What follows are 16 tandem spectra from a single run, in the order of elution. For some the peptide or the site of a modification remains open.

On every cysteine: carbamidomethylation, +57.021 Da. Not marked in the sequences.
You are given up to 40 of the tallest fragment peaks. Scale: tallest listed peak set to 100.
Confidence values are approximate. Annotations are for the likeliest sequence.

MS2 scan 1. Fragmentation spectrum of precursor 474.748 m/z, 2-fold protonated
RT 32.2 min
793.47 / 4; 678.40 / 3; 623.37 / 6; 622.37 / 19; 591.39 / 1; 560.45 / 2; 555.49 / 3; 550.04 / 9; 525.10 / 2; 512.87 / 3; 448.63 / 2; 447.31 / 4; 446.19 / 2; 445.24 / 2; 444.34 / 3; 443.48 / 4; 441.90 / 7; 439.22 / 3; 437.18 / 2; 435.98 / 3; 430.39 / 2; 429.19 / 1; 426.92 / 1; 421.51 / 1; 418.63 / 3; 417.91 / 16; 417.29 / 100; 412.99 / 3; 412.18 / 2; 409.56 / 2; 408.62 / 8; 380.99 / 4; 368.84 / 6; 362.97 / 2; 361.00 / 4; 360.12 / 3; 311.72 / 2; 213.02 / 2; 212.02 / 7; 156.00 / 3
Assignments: 156.00 -> y1 | 622.37 -> y5 | 368.84 -> y6^2 | 417.29 -> y7^2 | 793.47 -> b7 | 623.37 -> y5 isotope
Top candidate: DPNPKQIH (0.99)
Formula: C41H65N13O13; Intensity explained: 54%; Neutral mass: 947.481 Da; Stretches of unproven order: P4-I7

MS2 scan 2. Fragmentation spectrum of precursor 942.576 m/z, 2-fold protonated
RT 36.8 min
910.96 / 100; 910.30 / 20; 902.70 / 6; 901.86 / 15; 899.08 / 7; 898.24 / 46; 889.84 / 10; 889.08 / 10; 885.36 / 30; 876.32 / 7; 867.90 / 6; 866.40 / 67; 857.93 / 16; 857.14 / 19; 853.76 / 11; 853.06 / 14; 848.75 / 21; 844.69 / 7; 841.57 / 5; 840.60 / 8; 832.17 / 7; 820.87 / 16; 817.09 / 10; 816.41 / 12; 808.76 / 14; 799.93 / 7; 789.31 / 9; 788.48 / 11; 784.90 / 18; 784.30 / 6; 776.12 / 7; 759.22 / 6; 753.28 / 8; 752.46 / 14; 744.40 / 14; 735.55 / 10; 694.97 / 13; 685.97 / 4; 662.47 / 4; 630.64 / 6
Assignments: 898.24 -> b15^2
Top candidate: DEPVKM(ox)RKVKKLVKVA (0.90)
Formula: C84H154N24O22S; Intensity explained: 7%; Neutral mass: 1883.137 Da; Stretches of unproven order: D1-V15

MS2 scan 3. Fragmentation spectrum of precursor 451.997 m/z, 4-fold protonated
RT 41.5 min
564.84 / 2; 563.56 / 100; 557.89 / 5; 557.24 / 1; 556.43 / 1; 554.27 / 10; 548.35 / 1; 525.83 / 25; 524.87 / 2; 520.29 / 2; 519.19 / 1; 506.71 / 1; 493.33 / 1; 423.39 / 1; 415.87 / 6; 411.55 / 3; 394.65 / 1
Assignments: 525.83 -> b15^3 | 563.56 -> b16^3
Top candidate: DAKSAKKGGERQFNGLV (0.80)
Neutral mass: 1803.959 Da

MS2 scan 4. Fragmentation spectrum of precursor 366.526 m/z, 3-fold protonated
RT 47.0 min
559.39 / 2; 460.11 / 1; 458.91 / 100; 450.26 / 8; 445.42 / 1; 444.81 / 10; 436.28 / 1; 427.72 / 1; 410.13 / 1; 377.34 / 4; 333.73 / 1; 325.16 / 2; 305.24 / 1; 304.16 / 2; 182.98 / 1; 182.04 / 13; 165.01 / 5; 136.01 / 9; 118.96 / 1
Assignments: 182.04 -> y1 | 377.34 -> b7^2 | 458.91 -> b8^2 | 136.01 -> immonium Y
Top candidate: DKKGNPIYY (0.90)
Formula: C51H76N12O15; Intensity explained: 76%; Neutral mass: 1096.556 Da; Stretches of unproven order: D1-I7

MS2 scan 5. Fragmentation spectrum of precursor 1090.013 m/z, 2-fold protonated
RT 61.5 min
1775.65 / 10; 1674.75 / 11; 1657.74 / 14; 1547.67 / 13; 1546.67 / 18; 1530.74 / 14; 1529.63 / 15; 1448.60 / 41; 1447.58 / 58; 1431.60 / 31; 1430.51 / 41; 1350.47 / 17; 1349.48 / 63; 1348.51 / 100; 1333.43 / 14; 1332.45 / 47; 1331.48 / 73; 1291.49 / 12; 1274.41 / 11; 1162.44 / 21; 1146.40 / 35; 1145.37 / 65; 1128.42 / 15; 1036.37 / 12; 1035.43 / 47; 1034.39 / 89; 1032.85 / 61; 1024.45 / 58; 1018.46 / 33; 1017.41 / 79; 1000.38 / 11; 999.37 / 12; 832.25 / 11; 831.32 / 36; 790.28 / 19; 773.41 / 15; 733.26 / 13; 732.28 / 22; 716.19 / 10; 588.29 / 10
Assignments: 733.26 -> y8 | 790.28 -> y9 | 1034.39 -> y11 | 1162.44 -> y12 | 1291.49 -> y13 | 1348.51 -> y14 | 1447.58 -> y15 | 1546.67 -> y16 | 1674.75 -> y18 | 1775.65 -> y19 | 1032.85 -> y21^2 | 732.28 -> b7 | 831.32 -> b8 | 1017.41 -> b10 | 1145.37 -> b11 | 716.19 -> y8-NH3 | 1274.41 -> y13-NH3 | 1331.48 -> y14-NH3 | 1529.63 -> y16-NH3 | 1657.74 -> y18-NH3 | 999.37 -> b10-H2O | 1128.42 -> b11-NH3 | 832.25 -> b8 isotope | 1018.46 -> b10 isotope | 1035.43 -> y11 isotope | 1146.40 -> b11 isotope | 1332.45 -> y14-NH3 isotope | 1349.48 -> y14 isotope | 1448.60 -> y15 isotope | 1530.74 -> y16-NH3 isotope | 1547.67 -> y16 isotope
Top candidate: DKCTGAVVGEQPFGGARASGTN (0.99)
Formula: C89H143N29O33S; Intensity explained: 84%; Neutral mass: 2178.011 Da; Stretches of unproven order: K2-C3, G5-A6, P12-F13, G15-N22

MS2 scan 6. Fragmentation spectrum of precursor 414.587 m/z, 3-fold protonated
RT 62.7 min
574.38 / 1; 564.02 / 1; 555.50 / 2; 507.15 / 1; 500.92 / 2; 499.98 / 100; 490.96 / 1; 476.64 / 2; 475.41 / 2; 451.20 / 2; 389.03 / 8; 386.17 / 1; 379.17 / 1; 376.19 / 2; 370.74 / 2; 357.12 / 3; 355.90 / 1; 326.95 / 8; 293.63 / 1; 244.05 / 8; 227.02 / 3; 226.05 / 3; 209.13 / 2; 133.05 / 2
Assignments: 499.98 -> y9^2 | 244.05 -> b2 | 226.05 -> b2-H2O
Top candidate: DQPITLVVTKK (0.99)
Formula: C56H100N14O17; Intensity explained: 70%; Neutral mass: 1240.739 Da; Stretches of unproven order: D1-Q2, P3-K11

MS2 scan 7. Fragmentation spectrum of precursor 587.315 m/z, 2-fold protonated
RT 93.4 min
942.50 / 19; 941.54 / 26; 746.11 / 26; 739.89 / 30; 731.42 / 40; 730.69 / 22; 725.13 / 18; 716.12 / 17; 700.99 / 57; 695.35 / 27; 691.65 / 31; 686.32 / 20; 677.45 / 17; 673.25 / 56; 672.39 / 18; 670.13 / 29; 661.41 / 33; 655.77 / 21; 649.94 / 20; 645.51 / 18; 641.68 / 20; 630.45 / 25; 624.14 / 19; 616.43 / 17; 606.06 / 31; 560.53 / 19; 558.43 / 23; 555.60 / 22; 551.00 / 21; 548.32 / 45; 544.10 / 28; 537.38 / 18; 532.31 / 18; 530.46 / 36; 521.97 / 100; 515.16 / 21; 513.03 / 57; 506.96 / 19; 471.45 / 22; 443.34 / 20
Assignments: 443.34 -> y4 | 630.45 -> b5 | 731.42 -> b6 | 941.54 -> b8 | 521.97 -> b9^2 | 942.50 -> b8 isotope
Top candidate: DPFNRTPLTL (0.90)
Formula: C53H84N14O16; Intensity explained: 20%; Neutral mass: 1172.615 Da; Stretches of unproven order: D1-R5, P7-L8

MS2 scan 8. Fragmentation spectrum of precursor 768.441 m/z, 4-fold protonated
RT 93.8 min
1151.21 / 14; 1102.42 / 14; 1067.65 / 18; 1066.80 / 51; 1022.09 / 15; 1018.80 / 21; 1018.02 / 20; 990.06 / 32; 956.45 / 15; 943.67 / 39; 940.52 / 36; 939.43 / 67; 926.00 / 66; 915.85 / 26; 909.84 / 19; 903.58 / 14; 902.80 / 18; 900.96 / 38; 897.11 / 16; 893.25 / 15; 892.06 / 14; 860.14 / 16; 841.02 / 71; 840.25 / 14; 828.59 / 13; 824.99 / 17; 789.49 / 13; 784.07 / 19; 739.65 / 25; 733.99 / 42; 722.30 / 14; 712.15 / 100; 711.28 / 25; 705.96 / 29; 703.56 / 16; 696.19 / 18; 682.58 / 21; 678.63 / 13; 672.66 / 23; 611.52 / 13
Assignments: 784.07 -> y15^2 | 897.11 -> y17^2 | 926.00 -> y18^2 | 990.06 -> y19^2 | 1018.02 -> y20^2 | 611.52 -> b12^2 or y18-H2O^3 | 939.43 -> y9 or b9 | 1066.80 -> y21^2 or b21^2 | 1102.42 -> y22^2 or b22^2
Top candidate: DKQGRSVPAPGQGILTGAREIATKTPLPIV (0.90)
Formula: C135H232N40O41; Intensity explained: 28%; Neutral mass: 3069.735 Da; Stretches of unproven order: D1-P10, T16-V30

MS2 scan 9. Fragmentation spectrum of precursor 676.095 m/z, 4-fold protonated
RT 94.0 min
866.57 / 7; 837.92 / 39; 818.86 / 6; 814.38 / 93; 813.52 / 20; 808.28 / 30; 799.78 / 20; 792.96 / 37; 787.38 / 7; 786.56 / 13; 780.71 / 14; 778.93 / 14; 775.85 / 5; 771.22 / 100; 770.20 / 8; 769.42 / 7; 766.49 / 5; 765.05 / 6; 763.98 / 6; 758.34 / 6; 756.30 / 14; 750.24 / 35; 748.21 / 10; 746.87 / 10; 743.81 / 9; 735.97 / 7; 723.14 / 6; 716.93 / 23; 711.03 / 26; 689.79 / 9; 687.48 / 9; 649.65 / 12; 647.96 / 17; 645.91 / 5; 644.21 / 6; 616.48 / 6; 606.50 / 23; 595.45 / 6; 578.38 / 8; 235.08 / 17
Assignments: 616.48 -> y5 | 687.48 -> y6 | 786.56 -> y7 | 595.45 -> y11^2 | 769.42 -> y7-NH3 | 235.08 -> a2 | 748.21 -> b12-H2O^2 or b12-NH3^2 | 771.22 -> y20^3 or y14-H2O^2 | 787.38 -> y7 isotope
Top candidate: DFEYQM(ox)EIAKKLTCAAVAIKRAE (0.90); else DRQRMSEEQPLQVARCTKIIEN (0.05)
Formula: C118H193N31O37S2; Intensity explained: 25%; Neutral mass: 2700.351 Da; Stretches of unproven order: D1-L12, T13-A16, I19-E23

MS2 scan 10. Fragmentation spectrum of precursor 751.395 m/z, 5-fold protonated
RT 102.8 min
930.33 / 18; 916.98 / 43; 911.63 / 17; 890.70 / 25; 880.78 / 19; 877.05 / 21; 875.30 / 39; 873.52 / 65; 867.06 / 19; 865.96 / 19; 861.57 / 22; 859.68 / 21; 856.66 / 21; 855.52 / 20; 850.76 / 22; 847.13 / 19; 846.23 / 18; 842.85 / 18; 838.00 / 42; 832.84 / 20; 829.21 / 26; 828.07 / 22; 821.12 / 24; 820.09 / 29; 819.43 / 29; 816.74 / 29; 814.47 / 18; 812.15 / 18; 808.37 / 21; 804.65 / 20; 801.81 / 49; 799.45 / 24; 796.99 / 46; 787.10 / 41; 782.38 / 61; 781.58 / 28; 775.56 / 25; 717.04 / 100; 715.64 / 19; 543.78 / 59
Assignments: 875.30 -> y7 | 855.52 -> b14^2
Top candidate: DEKKFNPFMCLGLESVQKAVGSSDPITVMKKLR (0.90)
Formula: C165H274N44O49S3; Intensity explained: 5%; Neutral mass: 3751.939 Da; Stretches of unproven order: D1-E14, S15-I26, T27-R33

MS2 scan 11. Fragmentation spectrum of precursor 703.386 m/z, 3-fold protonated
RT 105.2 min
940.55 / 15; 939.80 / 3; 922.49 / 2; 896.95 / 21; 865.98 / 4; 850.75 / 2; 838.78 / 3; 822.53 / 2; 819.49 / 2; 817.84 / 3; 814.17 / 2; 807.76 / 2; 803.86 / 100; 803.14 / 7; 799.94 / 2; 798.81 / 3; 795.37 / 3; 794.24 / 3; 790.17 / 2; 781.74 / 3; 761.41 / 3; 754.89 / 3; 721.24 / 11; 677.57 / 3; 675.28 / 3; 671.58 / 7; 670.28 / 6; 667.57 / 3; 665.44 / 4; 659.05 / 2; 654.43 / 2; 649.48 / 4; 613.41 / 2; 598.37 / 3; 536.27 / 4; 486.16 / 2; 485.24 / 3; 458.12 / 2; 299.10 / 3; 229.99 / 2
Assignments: 649.48 -> y6 | 819.49 -> y8 | 613.41 -> y11^2 | 754.89 -> y14^2 | 803.86 -> y15^2 | 896.95 -> y16^2 | 229.99 -> b2 | 299.10 -> b3-H2O | 485.24 -> b4-H2O | 721.24 -> b13-H2O^2
Top candidate: DNSWPVALKFMGIGAKKVF (0.99)
Formula: C100H154N24O24S; Intensity explained: 59%; Neutral mass: 2107.136 Da; Stretches of unproven order: D1-N2, V6-L8, K9-M11, G12-I13, G14-F19

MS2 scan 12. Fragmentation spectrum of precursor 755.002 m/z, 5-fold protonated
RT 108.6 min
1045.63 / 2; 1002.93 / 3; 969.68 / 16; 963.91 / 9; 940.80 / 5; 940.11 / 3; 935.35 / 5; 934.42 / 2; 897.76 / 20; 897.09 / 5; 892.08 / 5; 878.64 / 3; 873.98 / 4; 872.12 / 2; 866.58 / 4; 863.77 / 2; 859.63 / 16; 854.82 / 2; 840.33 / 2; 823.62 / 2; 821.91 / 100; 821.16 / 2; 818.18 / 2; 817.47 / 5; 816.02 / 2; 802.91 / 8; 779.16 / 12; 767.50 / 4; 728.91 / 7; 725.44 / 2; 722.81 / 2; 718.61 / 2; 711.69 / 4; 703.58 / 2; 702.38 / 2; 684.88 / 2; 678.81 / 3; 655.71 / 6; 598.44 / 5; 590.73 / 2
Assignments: 779.16 -> y21^3 | 821.91 -> y23^3 | 767.50 -> b7 | 866.58 -> b8
Top candidate: DPKILAEVSENLGAAMVGRSVSSLEEKEKLATRGW (0.90)
Formula: C163H272N46O54S; Intensity explained: 42%; Neutral mass: 3769.974 Da; Stretches of unproven order: D1-E7, S9-L12, G13-A14, A15-W35

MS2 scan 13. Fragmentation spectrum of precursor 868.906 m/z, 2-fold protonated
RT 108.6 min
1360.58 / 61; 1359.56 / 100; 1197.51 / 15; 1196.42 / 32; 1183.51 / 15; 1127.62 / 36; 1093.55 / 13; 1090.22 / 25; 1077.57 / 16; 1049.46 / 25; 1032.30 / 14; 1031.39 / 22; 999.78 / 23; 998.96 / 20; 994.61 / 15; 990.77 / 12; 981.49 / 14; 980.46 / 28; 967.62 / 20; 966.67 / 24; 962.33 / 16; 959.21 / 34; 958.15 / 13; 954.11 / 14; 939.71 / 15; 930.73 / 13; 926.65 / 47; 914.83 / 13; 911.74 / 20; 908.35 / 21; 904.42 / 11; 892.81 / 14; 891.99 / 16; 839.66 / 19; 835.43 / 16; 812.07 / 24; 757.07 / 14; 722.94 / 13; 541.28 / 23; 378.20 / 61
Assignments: 378.20 -> y3 | 541.28 -> y4 | 1183.51 -> y10 | 980.46 -> b8 | 1196.42 -> b10 | 1359.56 -> b11 | 1049.46 -> b9-H2O | 981.49 -> b8 isotope | 1197.51 -> b10 isotope | 1360.58 -> b11 isotope
Top candidate: DFYKPDLTSEYPYV (0.90)
Formula: C83H113N15O26; Intensity explained: 39%; Neutral mass: 1735.797 Da; Stretches of unproven order: D1-K4, P5-T8, S9-E10, P12-V14

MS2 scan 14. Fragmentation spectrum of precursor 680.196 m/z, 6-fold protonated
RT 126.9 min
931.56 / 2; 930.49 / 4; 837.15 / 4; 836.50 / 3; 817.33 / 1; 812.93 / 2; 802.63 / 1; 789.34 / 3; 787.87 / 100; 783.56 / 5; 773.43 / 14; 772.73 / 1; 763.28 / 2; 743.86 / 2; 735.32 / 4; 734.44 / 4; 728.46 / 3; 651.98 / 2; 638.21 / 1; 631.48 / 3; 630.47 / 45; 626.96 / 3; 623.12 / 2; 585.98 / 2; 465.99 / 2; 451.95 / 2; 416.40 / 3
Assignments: 734.44 -> b6 | 416.40 -> b7^2 | 930.49 -> b8 | 465.99 -> b8^2 | 931.56 -> b8 isotope
Top candidate: DTFEKIPVPLNNLEKGVSDLLAKIQTNMYETAKAER (0.60)
Neutral mass: 4075.132 Da

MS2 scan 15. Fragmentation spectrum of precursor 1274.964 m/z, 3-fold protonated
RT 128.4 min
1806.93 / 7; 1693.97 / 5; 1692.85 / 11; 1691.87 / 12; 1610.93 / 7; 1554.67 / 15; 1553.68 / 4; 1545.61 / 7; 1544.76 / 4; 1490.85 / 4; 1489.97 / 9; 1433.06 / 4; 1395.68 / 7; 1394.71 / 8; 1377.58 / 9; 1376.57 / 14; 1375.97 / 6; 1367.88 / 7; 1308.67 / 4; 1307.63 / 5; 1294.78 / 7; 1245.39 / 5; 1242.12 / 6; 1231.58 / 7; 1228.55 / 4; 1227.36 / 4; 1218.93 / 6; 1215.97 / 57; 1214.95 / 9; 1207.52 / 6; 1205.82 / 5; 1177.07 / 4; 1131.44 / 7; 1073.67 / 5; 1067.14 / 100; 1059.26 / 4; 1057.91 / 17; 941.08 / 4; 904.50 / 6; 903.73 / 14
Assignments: 903.73 -> y16^2 | 1214.95 -> y23^2 | 1375.97 -> y26^2 | 1307.63 -> b12 | 1394.71 -> b13 | 1691.87 -> b16 | 1376.57 -> b13-H2O | 1057.91 -> b21^2 or y20-H2O^2 | 1308.67 -> b12 isotope | 1377.58 -> b13-H2O isotope | 1395.68 -> b13 isotope | 1692.85 -> b16 isotope
Top candidate: DAFSALIQNLYASPAEPGTAPLGTYPHPCVHLTVNT (0.60)
Neutral mass: 3821.870 Da

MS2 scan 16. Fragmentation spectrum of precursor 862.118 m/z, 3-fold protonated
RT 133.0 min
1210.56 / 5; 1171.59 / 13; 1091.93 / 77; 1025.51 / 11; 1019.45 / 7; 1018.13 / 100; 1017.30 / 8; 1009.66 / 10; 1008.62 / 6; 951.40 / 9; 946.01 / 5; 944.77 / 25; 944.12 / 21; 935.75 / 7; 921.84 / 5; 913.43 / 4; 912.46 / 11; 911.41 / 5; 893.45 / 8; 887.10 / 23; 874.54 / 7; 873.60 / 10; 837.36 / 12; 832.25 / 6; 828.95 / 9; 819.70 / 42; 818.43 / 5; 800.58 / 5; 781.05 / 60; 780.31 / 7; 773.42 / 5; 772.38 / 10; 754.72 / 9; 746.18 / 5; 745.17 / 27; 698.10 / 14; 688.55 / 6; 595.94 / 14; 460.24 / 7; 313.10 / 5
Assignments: 745.17 -> y13^2 | 837.36 -> y15^2 | 944.12 -> y17^2 | 912.46 -> b7 | 1025.51 -> b8 | 1210.56 -> b10 | 832.25 -> b15^2 | 698.10 -> b5 or b12^2 | 1171.59 -> y20^2 or y10-H2O | 913.43 -> b7 isotope
Top candidate: (ac)-SNCFFDVIANGQPLGRIVFKLF (0.90)
Formula: C121H182N30O31S; Intensity explained: 20%; Neutral mass: 2583.332 Da; Stretches of unproven order: S1-F5, D6-V7, G11-G15, R16-F22

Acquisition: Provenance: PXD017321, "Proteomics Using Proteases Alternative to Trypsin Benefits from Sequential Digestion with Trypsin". Species: Schizosaccharomyces pombe OY26. The sample: strain: oy26; material: whole cell lysate; extract: in-gel digest with AspN. Proteins were cut into peptides with Asp-N. Acquisition: CID on LTQ Orbitrap Elite. Low-resolution MS/MS; allow 0.5 m/z on fragment masses.